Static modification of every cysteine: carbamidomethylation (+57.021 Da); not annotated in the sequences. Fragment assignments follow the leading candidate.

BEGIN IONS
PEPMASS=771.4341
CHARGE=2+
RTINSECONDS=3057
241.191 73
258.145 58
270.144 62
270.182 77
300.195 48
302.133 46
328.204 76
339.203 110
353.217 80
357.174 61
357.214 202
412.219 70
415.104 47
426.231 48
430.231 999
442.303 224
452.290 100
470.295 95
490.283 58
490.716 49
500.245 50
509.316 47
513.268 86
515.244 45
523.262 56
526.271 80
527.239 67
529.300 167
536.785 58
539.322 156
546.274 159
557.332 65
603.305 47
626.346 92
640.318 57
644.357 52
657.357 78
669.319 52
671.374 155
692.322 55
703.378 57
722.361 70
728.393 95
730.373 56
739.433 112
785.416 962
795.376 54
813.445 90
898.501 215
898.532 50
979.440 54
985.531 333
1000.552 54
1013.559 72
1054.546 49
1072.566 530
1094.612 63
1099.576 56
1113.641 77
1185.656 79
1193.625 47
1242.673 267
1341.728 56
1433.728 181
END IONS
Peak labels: y4 = 430.231 | y5 +V = 529.300 | y6 +Q = 657.357 | y7 +A = 728.393 | y8 +G = 785.416 | y9 +L = 898.501 | y10 +S = 985.531 | y11 +S = 1072.566 | y11 2+ = 536.785 | y12 +L = 1185.656 | y13 +G = 1242.673 | y14 +V = 1341.728 | y14 2+ = 671.374 | b3 +SIV = 300.195 | b4 +G = 357.214 | b5 +L = 470.295 | b6 +S = 557.332 | b7 +S = 644.357 | b11 = 1013.559 | y4-H2O = 412.219 | y11-H2O = 1054.546 | b4-H2O = 339.203 | b5-H2O = 452.290 | b6-H2O = 539.322 | b7-H2O = 626.346 | b8-H2O = 739.433 | b12-H2O = 1094.612 | a5 = 442.303 | internal GLS = 258.145 | internal IVG = 270.182
Plausible peptides:
1. SIVGLSSLGAQVPDAK (0.99)
Mods: none; Calculated monoisotopic mass: 1540.8461 Da; Precursor error: +4.9 ppm; Protein match: Dolichyl-diphosphooligosaccharide--protein glycosyltransferase subunit 2 (RPN2, P04844); Position in protein: 54-69; Species: Homo sapiens

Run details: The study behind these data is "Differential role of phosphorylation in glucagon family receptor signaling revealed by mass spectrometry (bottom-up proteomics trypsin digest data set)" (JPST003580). The sample originates from Homo sapiens. The study asks which C-terminal tail residues of glucagon-family class B1 GPCRs (GCGR, GIPR, GLP-1R) become phosphorylated after agonist stimulation. In this bottom-up dataset, HEK293-derived cells transiently expressing FLAG-tagged GCGR or GIPR were stimulated for 10 min with 1 µM native peptide agonist or DMSO vehicle. In a further GCGR experiment, cells were treated with a biotinylated agonist or antagonist and the receptor was enriched on streptavidin. Receptors were immunoprecipitated or enriched and digested with trypsin for phosphopeptide quantification. Proteins were digested with trypsin.